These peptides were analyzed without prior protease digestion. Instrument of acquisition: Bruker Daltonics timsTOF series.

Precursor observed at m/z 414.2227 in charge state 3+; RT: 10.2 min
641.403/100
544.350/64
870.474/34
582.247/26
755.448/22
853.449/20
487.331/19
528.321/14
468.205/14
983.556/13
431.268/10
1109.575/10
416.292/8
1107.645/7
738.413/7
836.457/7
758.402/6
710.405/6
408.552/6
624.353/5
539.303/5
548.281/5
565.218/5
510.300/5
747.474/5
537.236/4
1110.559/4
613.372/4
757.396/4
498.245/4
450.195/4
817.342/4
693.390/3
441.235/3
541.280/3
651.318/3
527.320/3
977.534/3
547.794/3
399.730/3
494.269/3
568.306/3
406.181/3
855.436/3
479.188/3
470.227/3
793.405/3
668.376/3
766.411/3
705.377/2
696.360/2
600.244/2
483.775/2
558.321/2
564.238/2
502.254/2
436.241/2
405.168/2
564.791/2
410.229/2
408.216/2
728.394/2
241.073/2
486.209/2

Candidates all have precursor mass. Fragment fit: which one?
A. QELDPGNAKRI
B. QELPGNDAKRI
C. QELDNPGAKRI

Answer: C, QELDNPGAKRI. Matched b and y ions by option: 7 for A, 5 for B and 10 for C.

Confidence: 99%
What each peak is: y6 641.40, y5 544.35, y8 870.47, b5-H2O 582.25, y7 755.45, y8-NH3 853.45, y4 487.33, b4-H2O 468.21, y9 983.56, b10 1109.58, y3 416.29, y7-NH3 738.41, parent-NH3^3+ 408.55, y10-NH3^2+ 548.28, y5-NH3 527.32, y10-H2O^2+ 547.79, b5 600.24, y9-NH3^2+ 483.78, parent-H2O^3+ 408.22, b4 486.21